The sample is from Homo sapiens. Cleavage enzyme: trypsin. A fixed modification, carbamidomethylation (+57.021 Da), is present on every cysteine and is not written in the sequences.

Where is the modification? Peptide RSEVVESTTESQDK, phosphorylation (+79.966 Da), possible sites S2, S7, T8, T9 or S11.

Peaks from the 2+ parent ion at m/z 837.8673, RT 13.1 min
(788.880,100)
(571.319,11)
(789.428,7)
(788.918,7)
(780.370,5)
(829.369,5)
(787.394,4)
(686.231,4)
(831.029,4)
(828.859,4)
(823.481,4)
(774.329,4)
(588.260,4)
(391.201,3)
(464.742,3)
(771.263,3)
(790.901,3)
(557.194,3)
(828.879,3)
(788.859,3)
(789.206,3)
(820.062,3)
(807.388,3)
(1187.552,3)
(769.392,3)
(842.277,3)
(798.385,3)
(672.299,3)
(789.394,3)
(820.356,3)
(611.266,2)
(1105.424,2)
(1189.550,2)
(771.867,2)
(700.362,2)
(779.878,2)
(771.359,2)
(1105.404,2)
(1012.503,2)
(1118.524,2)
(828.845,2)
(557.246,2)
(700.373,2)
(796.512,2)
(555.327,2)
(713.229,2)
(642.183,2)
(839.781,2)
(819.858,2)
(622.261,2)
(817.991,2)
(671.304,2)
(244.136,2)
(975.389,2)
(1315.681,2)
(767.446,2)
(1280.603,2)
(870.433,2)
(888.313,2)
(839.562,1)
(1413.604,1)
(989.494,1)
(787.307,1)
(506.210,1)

S11 accounts for y4 at 557.194, y5 at 686.231 and b10 at 1118.524, which T9 cannot do. Placement on S11 fits y4 at 557.194, y5 at 686.231 and b10 at 1118.524; placement on T8 does not. When tested against y4 at 557.194, y5 at 686.231 and b7 at 787.394, the placement at S11 holds and the placement at S7 does not. The residue carrying it is S11: RSEVVESTTES[Phospho]QDK.

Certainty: 99%
Assigned peaks: 244.136 (b2); 557.194 (y4); 571.319 (b5); 588.260 (y5-H3PO4); 686.231 (y5); 700.362 (b6); 769.392 (b7-H2O); 787.394 (b7); 788.880 (parent-H3PO4^2+); 828.859 (parent-H2O^2+); 870.433 (b8-H2O); 989.494 (b9); 1118.524 (b10); 1187.552 (b11-H3PO4); 1413.604 (b12)